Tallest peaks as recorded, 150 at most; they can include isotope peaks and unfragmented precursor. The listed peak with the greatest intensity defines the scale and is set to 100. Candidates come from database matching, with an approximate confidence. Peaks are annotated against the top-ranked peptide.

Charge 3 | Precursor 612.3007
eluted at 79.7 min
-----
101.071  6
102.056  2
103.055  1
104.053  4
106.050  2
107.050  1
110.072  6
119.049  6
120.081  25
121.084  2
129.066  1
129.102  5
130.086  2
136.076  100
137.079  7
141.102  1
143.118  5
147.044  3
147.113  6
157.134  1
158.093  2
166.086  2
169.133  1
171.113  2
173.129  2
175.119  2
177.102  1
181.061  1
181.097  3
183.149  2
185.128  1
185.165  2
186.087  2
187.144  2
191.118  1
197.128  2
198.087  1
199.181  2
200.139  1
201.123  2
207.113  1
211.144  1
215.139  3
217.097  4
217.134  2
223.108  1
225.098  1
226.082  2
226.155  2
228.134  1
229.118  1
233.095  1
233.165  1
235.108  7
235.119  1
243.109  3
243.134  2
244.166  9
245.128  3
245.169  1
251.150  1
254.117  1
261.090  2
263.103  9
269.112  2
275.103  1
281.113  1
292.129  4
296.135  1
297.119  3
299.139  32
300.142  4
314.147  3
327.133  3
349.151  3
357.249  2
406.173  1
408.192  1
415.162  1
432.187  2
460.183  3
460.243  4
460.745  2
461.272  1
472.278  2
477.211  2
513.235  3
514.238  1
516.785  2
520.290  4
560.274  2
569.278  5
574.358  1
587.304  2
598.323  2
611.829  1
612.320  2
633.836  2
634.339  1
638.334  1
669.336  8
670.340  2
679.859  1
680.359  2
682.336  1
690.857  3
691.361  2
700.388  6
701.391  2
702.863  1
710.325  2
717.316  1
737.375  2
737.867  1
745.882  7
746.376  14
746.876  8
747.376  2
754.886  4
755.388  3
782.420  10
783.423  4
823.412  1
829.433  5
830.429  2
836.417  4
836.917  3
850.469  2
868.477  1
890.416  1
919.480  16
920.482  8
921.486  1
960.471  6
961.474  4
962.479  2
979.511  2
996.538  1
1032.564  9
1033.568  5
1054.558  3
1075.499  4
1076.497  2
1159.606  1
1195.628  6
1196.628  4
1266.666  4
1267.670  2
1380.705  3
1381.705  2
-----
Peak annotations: {"106.050": "y1", "269.112": "y2", "513.235": "y4", "669.336": "y5", "782.420": "y6", "919.480": "y7", "460.243": "y7²⁺", "1032.564": "y8", "516.785": "y8²⁺", "1195.628": "y9", "598.323": "y9²⁺", "1266.666": "y10", "633.836": "y10²⁺", "1380.705": "y11", "690.857": "y11²⁺", "754.886": "y12²⁺", "836.417": "y13²⁺", "327.133": "b2", "745.882": "y12-H2O²⁺", "746.376": "y12-NH3²⁺", "299.139": "a2", "158.093": "int. NA-CO", "186.087": "int. NA", "207.113": "int. AY-CO", "217.134": "int. PF-CO", "235.108": "int. AY", "243.109": "int. QN", "245.128": "int. PF", "251.150": "int. LH", "292.129": "int. YQ", "314.147": "int. QNA", "349.151": "int. NAY", "406.173": "int. YQN", "408.192": "int. PFY", "477.211": "int. YQNA", "101.071": "imm(Q)", "110.072": "imm(H)", "120.081": "imm(F)", "136.076": "imm(Y)", "121.084": "imm(F) 13C", "137.079": "imm(Y) 13C", "300.142": "a2 13C", "460.745": "y7²⁺ 13C", "514.238": "y4 13C", "634.339": "y10²⁺ 13C", "670.340": "y5 13C", "691.361": "y11²⁺ 13C", "746.876": "y12-NH3²⁺ 13C", "747.376": "y12-NH3²⁺ 13C2", "755.388": "y12²⁺ 13C", "783.423": "y6 13C", "836.917": "y13²⁺ 13C", "920.482": "y7 13C", "921.486": "y7 13C2", "1033.568": "y8 13C", "1196.628": "y9 13C", "1267.670": "y10 13C", "1381.705": "y11 13C"}
Sequence: YYQNAYLHLRPFYS (near certain)
PTMs: none | Chemical formula: C89H119N21O22 | Monoisotopic mass: 1833.8839 Da | Mass error: -2.0 ppm | Explained intensity: 64% | Bonds covered: 12 of 13 | Protein: Alpha-2-macroglobulin-like protein 1 (A2ML1, A8K2U0) | Taxon: Homo sapiens | Precursor neutral mass: 1833.880 Da | Stretches of unproven order: P11-F12

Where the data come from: Species of origin: Homo sapiens. Sample conditions: material: saliva; clinical group: healthy; fraction: 4. The method of fragmentation was HCD.